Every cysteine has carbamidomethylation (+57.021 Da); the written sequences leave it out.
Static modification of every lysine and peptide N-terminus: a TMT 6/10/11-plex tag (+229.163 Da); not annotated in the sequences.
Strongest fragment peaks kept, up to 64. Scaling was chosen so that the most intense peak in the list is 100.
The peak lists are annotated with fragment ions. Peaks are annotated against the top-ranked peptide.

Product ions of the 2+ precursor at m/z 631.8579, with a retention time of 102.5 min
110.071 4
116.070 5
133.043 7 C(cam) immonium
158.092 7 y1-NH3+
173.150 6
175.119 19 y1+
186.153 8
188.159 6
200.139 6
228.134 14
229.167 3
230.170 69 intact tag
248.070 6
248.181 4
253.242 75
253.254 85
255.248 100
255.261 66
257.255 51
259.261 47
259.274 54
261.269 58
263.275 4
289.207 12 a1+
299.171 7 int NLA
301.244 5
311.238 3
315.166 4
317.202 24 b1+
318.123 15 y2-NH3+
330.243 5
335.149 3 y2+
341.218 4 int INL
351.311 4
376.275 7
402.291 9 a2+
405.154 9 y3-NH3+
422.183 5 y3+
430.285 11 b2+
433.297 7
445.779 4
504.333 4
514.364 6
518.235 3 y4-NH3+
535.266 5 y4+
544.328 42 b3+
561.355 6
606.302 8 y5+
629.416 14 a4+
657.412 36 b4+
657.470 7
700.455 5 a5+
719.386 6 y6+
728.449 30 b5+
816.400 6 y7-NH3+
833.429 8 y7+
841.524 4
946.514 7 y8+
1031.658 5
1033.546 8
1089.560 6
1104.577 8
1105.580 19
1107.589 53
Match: SINLALSCR (almost certain)
Mods: only the fixed ones
Formula: C50[13C]4H96N15[15N]O16S
Precursor error: -0.2 ppm
Matched intensity: 33%
Measured neutral mass: 1261.701 Da

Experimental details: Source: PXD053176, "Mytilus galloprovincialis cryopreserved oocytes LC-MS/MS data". The sample analysed here came from Mytilus galloprovincialis. Conditions of this sample: material: oocytes; multiplexed conditions: seawater control, DMSO 1.5 M, ethylene glycol 1.5 M, each cryoprotectant with flash freezing or monitored slow freezing; fraction: 7. Enzyme: trypsin. Spectrometer: LTQ Orbitrap Elite.